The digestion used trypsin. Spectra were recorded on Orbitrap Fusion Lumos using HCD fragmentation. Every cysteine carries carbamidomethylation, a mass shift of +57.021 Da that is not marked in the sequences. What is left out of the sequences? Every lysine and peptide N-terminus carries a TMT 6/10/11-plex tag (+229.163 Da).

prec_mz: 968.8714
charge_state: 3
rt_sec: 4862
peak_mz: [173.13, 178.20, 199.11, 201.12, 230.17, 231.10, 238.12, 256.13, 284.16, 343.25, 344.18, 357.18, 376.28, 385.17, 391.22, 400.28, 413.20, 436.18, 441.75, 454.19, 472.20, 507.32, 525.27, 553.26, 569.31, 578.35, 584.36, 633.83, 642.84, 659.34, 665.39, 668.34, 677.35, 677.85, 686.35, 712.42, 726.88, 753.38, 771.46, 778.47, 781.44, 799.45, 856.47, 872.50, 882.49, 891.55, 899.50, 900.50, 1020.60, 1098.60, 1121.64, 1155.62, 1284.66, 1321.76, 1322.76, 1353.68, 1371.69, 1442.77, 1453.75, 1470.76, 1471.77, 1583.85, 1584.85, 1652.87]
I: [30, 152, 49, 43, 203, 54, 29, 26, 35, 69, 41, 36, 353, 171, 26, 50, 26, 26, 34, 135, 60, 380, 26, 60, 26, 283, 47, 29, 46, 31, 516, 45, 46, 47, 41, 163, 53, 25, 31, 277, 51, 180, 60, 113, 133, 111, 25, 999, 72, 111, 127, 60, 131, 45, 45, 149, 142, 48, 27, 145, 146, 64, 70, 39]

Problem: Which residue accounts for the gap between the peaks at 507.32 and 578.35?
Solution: The spacing comes out at 71.03. That corresponds to alanine (A), residue mass 71.04.

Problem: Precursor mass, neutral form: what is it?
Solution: (m/z − 1.00728) × 3 = 2903.592 Da.

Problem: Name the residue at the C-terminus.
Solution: Lysine, symbol K.

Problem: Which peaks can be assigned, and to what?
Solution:
ion	m/z
internal IS-CO	173.13
internal TP	199.11
internal IS	201.12
intact tag	230.17
internal TE	231.10
internal PTG-H2O	238.12
internal PTG	256.13
b1+	343.25
internal ITE	344.18
internal TPTG	357.18
y1+	376.28
internal PTGE	385.17
b2+	400.28
internal PTGES	472.20
y2+	507.32
y3+	578.35
b4+	584.36
y4+	665.39
b5+	712.42
a6+	771.46
y5+	778.47
b6-H2O+	781.44
b6+	799.45
a7+	872.50
b7-H2O+	882.49
y6+	891.55
b7+	900.50
y7+	1020.60
b9+	1098.60
y8+	1121.64
b10+	1155.62
b11+	1284.66
y10+	1321.76
y10+ iso1	1322.76
b12-H2O+	1353.68
b12+	1371.69
a13+	1442.77
b13+	1470.76
b13+ iso1	1471.77
b14+	1583.85
b14+ iso1	1584.85
b15-H2O+	1652.87

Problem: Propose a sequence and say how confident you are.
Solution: LGPSQSTPTGESVISITELISAMK (confident)

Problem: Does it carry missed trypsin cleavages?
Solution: No.

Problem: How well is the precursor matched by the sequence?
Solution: Error -0.3 ppm vs. calculated m/z 968.8716.

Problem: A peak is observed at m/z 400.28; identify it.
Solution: m/z 400.28 is b2+: the first 2 residues (LG), charge 1+.

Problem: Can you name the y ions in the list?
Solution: y1, y2, y3, y4, y5, y6, y7, y8 and y10.